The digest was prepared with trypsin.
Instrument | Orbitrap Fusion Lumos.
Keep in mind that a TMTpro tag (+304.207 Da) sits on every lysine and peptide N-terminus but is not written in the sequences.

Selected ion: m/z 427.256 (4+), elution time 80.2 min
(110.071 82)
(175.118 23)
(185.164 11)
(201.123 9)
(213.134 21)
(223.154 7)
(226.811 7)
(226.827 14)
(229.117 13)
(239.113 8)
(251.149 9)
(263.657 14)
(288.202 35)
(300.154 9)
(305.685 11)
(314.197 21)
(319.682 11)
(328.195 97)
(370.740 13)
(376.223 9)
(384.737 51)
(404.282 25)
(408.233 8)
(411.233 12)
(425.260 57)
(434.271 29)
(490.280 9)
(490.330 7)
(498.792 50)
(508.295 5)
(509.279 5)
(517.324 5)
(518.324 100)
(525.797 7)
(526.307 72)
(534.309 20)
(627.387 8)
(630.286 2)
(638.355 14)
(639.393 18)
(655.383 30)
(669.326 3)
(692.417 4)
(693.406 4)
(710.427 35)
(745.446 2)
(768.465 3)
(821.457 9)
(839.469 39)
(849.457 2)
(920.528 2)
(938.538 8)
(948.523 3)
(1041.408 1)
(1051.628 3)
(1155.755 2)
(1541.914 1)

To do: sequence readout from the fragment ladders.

The precursor at m/z 427.256 with charge 4+ has a neutral mass of 1704.995 Da.

With water plus a proton (19.018) as the starting point, the y ladder from the C-terminus reads:
y1 175.118: +156.100 = R
y2 288.202: +113.084 = L/I
y3 425.260: +137.058 = H
y4 526.307: +101.047 = T
y5 639.393: +113.086 = L/I
y6 710.427: +71.034 = A
y7 839.469: +129.042 = E
y8 938.538: +99.069 = V
y9 1051.628: +113.090 = L/I
Delta (MH+ - last y): 654.37 = an unresolved gap

Starting from a proton (1.007), the b series reads from the N-terminus:
b1 404.282: +403.275 = V with the terminal +304.21
b2 518.324: +114.042 = N
b3 655.383: +137.059 = H
b4 768.465: +113.082 = L/I

The peptide VNHLVEALTHLR is the match, with a theoretical mass of 1704.996 Da. The steps do not tell L from I, so the letters chosen there are not shown by the ladders.

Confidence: high, 99%
Labelled peaks:
m/z 110.071: immonium H
m/z 175.118: y1
m/z 201.123: int VE-CO
m/z 213.134: y3^2
m/z 223.154: int HL-CO
m/z 229.117: int VE
m/z 239.113: int TH
m/z 251.149: int HL
m/z 263.657: y4^2
m/z 288.202: y2
m/z 300.154: int VEA
m/z 319.682: b3-NH3^2
m/z 328.195: b3^2
m/z 376.223: b4-NH3^2
m/z 384.737: b4^2
m/z 404.282: b1
m/z 408.233: y3-NH3
m/z 411.233: y7-H2O^2
m/z 425.260: y3
m/z 434.271: b5^2
m/z 490.280: b6-NH3^2
m/z 490.330: a2
m/z 498.792: b6^2
m/z 508.295: y4-H2O
m/z 509.279: y4-NH3
m/z 518.324: b2
m/z 525.797: b7-NH3^2
m/z 526.307: y4
m/z 534.309: b7^2
m/z 627.387: a3
m/z 638.355: b3-NH3
m/z 639.393: y5
m/z 655.383: b3
m/z 692.417: y6-H2O
m/z 693.406: y6-NH3
m/z 710.427: y6
m/z 768.465: b4
m/z 821.457: y7-H2O
m/z 839.469: y7
m/z 920.528: y8-H2O
m/z 938.538: y8
m/z 1051.628: y9